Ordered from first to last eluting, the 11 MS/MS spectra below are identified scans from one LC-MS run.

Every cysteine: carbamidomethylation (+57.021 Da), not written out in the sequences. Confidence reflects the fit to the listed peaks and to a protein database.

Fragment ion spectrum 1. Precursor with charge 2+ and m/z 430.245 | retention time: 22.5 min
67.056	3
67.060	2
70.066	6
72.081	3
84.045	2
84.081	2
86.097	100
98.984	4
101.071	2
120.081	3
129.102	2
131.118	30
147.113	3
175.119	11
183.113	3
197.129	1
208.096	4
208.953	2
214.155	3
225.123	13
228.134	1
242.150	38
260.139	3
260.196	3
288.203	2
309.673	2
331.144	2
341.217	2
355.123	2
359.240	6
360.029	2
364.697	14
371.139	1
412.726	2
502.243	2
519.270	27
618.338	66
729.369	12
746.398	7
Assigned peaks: 72.081 = Imm-V; 84.045 = Imm-Q-NH3; 86.097 = Imm-L/I; 101.071 = Imm-Q; 175.119 = y1; 214.155 = a2; 225.123 = b2-NH3; 228.134 = int. QV; 242.150 = b2; 260.139 = y4++; 288.203 = y2; 309.673 = y5++; 331.144 = int. VCA; 341.217 = b3; 359.240 = y3; 502.243 = y4-NH3; 519.270 = y4; 618.338 = y5; 729.369 = y6-NH3; 746.398 = y6
Likeliest peptide: LQVCALR (prob. 99%)
Explained intensity: 77%; Bonds covered: 6 of 6

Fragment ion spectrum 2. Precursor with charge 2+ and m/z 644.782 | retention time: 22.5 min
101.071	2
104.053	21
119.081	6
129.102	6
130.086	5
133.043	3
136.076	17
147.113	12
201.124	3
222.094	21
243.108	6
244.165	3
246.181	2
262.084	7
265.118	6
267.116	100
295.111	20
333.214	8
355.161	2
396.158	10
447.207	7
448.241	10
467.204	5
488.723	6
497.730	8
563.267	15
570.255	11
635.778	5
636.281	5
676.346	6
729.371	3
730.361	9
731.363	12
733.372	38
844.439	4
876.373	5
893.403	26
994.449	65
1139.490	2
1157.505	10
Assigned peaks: 104.053 = Imm-M; 129.102 = y1-H2O; 130.086 = y1-NH3; 133.043 = Imm-C(cam); 136.076 = Imm-Y; 147.113 = y1; 246.181 = y2; 262.084 = int. TC; 265.118 = int. YT; 267.116 = a2; 295.111 = b2; 333.214 = y3; 396.158 = b3; 447.207 = y8++; 448.241 = y4; 488.723 = y9-H2O++; 497.730 = y9++; 563.267 = y5; 570.255 = y10-H2O++; 635.778 = p-H2O++; 636.281 = p-H2O++ isotope; 676.346 = y6; 733.372 = y7; 876.373 = y8-NH3; 893.403 = y8; 994.449 = y9; 1157.505 = y10
Likeliest peptide: MYTCGIDDSVK (prob. 99%)
Explained intensity: 85%; Bonds covered: 10 of 10

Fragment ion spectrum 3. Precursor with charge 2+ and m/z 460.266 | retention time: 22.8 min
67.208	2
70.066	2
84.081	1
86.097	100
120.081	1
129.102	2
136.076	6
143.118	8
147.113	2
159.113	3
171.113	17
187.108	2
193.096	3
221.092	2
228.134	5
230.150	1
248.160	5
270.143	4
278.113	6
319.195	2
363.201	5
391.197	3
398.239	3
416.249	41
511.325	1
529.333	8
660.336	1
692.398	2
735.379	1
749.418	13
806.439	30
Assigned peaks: 70.066 = Imm-P; 84.081 = Imm-K-NH3; 86.097 = Imm-L/I; 129.102 = y1-H2O; 136.076 = Imm-Y; 143.118 = a2; 147.113 = y1; 171.113 = b2; 193.096 = int. GY-CO; 221.092 = int. GY; 228.134 = b3; 230.150 = y2-H2O; 248.160 = y2; 270.143 = int. PAT; 278.113 = int. GGY; 319.195 = y3; 363.201 = a4; 391.197 = b4; 398.239 = y4-H2O; 416.249 = y4; 511.325 = y5-H2O; 529.333 = y5; 692.398 = y6; 749.418 = y7; 806.439 = y8
Likeliest peptide: LGGYLPATK (prob. 99%)
Explained intensity: 96%; Bonds covered: 8 of 8

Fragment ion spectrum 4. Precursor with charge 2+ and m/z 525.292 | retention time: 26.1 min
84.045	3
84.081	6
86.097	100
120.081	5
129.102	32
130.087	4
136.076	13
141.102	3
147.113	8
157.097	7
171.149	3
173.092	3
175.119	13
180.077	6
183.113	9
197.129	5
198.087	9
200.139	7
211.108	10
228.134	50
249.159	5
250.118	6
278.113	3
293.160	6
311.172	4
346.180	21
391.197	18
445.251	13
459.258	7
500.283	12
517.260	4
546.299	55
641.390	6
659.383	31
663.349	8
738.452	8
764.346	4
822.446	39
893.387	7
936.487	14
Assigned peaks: 86.097 = Imm-L/I; 129.102 = int. VG-CO; 136.076 = Imm-Y; 157.097 = int. VG; 175.119 = y1; 200.139 = a2; 211.108 = b2-NH3; 228.134 = b2; 250.118 = int. NY-CO; 278.113 = int. NY; 346.180 = y3; 391.197 = b3; 445.251 = y4; 546.299 = y5; 659.383 = y6; 822.446 = y7; 936.487 = y8
Likeliest peptide: INYLTVGNR (prob. 99%)
Explained intensity: 76%; Bonds covered: 7 of 8

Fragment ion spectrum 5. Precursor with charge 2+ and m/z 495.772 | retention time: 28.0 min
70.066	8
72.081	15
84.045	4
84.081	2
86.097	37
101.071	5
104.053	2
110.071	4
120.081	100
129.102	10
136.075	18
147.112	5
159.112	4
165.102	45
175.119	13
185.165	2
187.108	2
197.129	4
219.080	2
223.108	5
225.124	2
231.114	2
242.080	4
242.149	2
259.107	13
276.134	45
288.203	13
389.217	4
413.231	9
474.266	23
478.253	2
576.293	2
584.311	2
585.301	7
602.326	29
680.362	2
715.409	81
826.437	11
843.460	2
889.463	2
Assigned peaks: 84.045 = Imm-E-H2O; 86.097 = Imm-L/I; 101.071 = Imm-Q; 120.081 = Imm-F; 175.119 = y1; 242.149 = int. QL; 259.107 = b2-NH3; 276.134 = b2; 288.203 = y2; 389.217 = b3; 413.231 = y7-H2O++; 474.266 = y4; 584.311 = y5-H2O; 585.301 = y5-NH3; 602.326 = y5; 715.409 = y6; 826.437 = y7-NH3; 843.460 = y7
Likeliest peptide: FQLQGELR (prob. 99%)
Explained intensity: 74%; Bonds covered: 6 of 7

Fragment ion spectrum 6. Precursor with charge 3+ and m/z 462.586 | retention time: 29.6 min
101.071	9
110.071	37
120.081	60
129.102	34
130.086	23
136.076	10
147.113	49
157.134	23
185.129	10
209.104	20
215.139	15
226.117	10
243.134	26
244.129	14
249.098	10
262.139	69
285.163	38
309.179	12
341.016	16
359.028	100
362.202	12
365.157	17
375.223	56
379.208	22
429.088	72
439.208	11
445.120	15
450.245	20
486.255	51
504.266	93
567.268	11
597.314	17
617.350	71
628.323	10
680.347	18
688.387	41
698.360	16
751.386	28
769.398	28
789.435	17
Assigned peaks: 101.071 = Imm-Q; 110.071 = Imm-H; 120.081 = Imm-F; 129.102 = y1-H2O; 130.086 = y1-NH3; 147.113 = y1; 157.134 = int. AI-CO; 185.129 = int. AI; 209.104 = int. HA; 215.139 = int. IE-CO; 243.134 = int. IE; 244.129 = y2-H2O; 262.139 = y2; 309.179 = y5++; 375.223 = y3; 379.208 = b3; 450.245 = b4; 486.255 = y4-H2O; 504.266 = y4; 597.314 = b5; 617.350 = y5; 628.323 = y11-NH3++; 680.347 = b6-H2O; 688.387 = y6; 698.360 = b6; 751.386 = b7-H2O; 769.398 = b7; 789.435 = y7
Likeliest peptide: LQHAFTAIELDK (prob. 99%)
Explained intensity: 73%; Bonds covered: 9 of 11

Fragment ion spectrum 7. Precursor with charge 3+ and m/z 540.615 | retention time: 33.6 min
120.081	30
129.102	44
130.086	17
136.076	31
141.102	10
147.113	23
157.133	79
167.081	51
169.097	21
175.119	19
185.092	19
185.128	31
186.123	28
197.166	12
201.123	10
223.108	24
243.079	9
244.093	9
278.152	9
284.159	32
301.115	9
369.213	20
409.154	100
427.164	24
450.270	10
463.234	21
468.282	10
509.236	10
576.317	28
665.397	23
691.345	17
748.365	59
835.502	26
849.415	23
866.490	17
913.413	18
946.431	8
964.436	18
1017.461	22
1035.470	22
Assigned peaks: 129.102 = y1-H2O; 130.086 = y1-NH3; 147.113 = y1; 157.133 = a2; 185.128 = b2; 201.123 = int. TV; 278.152 = y2; 369.213 = b4-H2O; 463.234 = y4; 468.282 = b5-H2O; 509.236 = y10-H2O++; 576.317 = y5; 691.345 = y6; 748.365 = y7; 849.415 = y8; 946.431 = y9-H2O; 964.436 = y9; 1017.461 = y10-H2O; 1035.470 = y10
Likeliest peptide: ALTTVVADTGDINAMK (prob. 99%)
Explained intensity: 48%; Bonds covered: 10 of 15

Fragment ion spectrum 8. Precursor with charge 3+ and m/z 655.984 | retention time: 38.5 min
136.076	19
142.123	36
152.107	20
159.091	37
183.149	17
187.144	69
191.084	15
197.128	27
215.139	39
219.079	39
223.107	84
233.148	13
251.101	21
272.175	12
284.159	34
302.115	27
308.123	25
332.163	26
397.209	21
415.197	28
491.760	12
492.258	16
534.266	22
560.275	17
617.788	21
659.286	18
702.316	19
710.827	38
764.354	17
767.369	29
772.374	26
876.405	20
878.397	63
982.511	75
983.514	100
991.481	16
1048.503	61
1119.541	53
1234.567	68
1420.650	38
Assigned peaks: 136.076 = Imm-Y; 159.091 = Imm-W; 187.144 = a2; 191.084 = int. SM-CO; 197.128 = b2-H2O; 215.139 = b2; 219.079 = int. SM; 223.107 = int. SY-CO; 251.101 = int. SY; 284.159 = b3-H2O; 302.115 = int. WD; 332.163 = int. SML; 397.209 = y3; 415.197 = b4-H2O; 534.266 = y4; 560.275 = y10++; 617.788 = y11++; 702.316 = y12-NH3++; 710.827 = y12++; 764.354 = y6; 767.369 = y13++; 876.405 = y15++; 878.397 = y7; 991.481 = y8; 1048.503 = y9; 1119.541 = y10; 1234.567 = y11; 1420.650 = y12
Likeliest peptide: LTSMLWDAGINTEHSYK (prob. 99%)
Explained intensity: 72%; Bonds covered: 11 of 16

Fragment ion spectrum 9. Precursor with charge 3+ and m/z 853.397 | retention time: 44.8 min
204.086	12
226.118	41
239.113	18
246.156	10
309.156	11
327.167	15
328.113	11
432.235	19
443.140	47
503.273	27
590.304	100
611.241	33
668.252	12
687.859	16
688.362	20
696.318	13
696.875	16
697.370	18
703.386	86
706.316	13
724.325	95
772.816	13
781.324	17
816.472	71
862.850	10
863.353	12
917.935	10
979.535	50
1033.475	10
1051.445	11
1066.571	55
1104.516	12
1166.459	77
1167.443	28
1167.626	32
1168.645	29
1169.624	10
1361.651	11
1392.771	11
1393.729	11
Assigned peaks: 204.086 = b4-H2O++; 226.118 = int. PQ; 239.113 = b2; 246.156 = y2; 309.156 = int. PQT-H2O; 327.167 = int. PQT; 328.113 = int. PDD; 432.235 = y3; 443.140 = int. PDDD; 503.273 = y4; 590.304 = y5; 611.241 = b6; 668.252 = int. PDDDPQ; 687.859 = y12-H2O++; 688.362 = y12-H2O++ isotope; 703.386 = y6; 706.316 = b7-H2O; 724.325 = b7; 781.324 = b15-H2O++; 816.472 = y7; 862.850 = b16-H2O++; 863.353 = b16-NH3++; 917.935 = y16++; 979.535 = y8; 1066.571 = y9; 1166.459 = b11
Likeliest peptide: THGEGELPDDDPQTSYLISAWAR (prob. 99%)
Explained intensity: 80%; Bonds covered: 12 of 22

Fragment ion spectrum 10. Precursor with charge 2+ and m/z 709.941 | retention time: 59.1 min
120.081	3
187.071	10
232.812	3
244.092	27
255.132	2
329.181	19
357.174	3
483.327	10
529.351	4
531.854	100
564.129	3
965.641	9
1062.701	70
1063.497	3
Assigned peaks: 187.071 = b2; 244.092 = b3; 329.181 = a4; 357.174 = b4; 483.327 = y9++; 531.854 = y10++; 965.641 = y9; 1062.701 = y10
Likeliest peptide: GEGLPPLLIVAIAR (prob. 90%)
Explained intensity: 93%; Bonds covered: 4 of 13

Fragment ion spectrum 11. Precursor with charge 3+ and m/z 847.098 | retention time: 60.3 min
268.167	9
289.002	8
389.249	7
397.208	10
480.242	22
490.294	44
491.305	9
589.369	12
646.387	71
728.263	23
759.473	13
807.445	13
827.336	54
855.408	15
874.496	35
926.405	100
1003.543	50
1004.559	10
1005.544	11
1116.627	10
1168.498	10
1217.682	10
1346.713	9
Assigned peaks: 268.167 = int. PGI; 389.249 = y3; 397.208 = int. PGIE; 490.294 = y4; 589.369 = y5; 646.387 = y6; 728.263 = b6; 759.473 = y7; 807.445 = y15++; 827.336 = b7; 874.496 = y8; 926.405 = b8; 1003.543 = y9; 1004.559 = y19-H2O++; 1116.627 = y10; 1217.682 = y11; 1346.713 = y12
Likeliest peptide: ECHSDVVVPGIETLEDLGVTLTR (prob. 99%)
Explained intensity: 87%; Bonds covered: 13 of 22

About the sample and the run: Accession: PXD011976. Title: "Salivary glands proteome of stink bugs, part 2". The sample is from Nezara viridula. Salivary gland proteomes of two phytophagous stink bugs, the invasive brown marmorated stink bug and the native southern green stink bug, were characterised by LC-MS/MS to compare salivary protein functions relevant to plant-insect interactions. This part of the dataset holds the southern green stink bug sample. Conditions of this sample: material: salivary glands; sex and stage: mature female; extract: soluble protein extract, trypsin digest. Digestion of the proteins employed trypsin. Analysis was carried out on Q Exactive Plus.